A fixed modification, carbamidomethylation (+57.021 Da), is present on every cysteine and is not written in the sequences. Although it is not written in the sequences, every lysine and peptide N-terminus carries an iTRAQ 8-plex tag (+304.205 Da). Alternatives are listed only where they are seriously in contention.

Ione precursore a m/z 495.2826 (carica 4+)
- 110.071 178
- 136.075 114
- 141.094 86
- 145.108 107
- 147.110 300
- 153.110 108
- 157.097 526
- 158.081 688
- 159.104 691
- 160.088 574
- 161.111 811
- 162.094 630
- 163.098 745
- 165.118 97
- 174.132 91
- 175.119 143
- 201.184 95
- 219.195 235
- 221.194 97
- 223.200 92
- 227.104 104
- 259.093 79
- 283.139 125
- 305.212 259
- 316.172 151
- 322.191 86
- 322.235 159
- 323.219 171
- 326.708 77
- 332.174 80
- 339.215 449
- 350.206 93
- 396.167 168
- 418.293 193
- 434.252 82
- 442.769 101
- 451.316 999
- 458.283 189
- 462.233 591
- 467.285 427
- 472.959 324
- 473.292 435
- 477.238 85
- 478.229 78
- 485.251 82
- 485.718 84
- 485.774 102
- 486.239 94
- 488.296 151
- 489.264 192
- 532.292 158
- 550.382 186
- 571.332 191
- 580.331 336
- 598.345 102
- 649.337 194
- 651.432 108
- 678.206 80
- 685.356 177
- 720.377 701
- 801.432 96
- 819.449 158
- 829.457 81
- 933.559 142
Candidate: EGTGAVPEPGQTVK
Chance of being right: 99%
Could also be: none found
PTMs: only the fixed ones; Monoisotopic mass: 1977.0992 Da; Bond coverage: 8 of 13; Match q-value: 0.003; From protein: peptidylprolyl isomerase (PTTT1_LOCUS54735, A0A8J9SJJ3); Location: 73-86; Order taken from the database: G2-G4, P7-E8, P9-Q11
Fragment ions:
internal PGQ 283.139
whole tag 305.212
b1 434.252
y1 451.316
y6-H2O^2 458.283
y6^2 467.285
y2 550.382
y8-H2O^2 571.332
y8^2 580.331
b4 649.337
y3 651.432
b5 720.377
b6-H2O 801.432
b6 819.449
y6 933.559

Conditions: Sample source (organism): Phaeodactylum tricornutum. Recorded for this sample: material: cells. Protease used: trypsin. Note that the instrument was LTQ Orbitrap Velos.